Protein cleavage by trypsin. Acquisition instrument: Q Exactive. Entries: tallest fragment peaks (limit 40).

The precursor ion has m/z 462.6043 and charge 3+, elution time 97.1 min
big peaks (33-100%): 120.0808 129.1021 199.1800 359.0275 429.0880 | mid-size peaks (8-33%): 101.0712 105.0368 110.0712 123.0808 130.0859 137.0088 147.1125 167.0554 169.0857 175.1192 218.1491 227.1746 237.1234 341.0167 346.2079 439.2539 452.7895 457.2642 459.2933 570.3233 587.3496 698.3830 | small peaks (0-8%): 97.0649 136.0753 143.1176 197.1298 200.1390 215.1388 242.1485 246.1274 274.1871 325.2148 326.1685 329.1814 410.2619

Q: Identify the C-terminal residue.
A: K, that is, lysine.

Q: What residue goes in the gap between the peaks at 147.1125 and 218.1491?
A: The two peaks differ by 71.0366; this matches alanine (A), residue mass 71.0371.

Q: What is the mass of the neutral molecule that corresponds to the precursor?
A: Multiplying (m/z − 1.00728) by 3 gives a neutral mass of 1384.791 Da.

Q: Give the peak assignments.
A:
mz,ion
147.11,y(1)
218.15,y(2)
346.21,y(3)
459.29,y(4)
587.35,y(5)
227.17,b(2)
457.26,b(4)
129.10,y(1)-18
130.09,y(1)-17
200.14,y(2)-18
329.18,y(3)-17
570.32,y(5)-17
698.38,y(6)-17
439.25,b(4)-18
199.18,a(2)
101.07,immonium Q

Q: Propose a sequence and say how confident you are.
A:
1) IIETLTQQLQAK - confident

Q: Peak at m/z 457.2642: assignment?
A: That peak, m/z 457.2642, is b(4): the first 4 residues (IIET), charge 1+.

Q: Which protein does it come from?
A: Prefoldin subunit 2 (PFDN2, F6V169, Macaca mulatta), residues 100 to 111.

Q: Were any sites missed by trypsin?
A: The peptide contains none.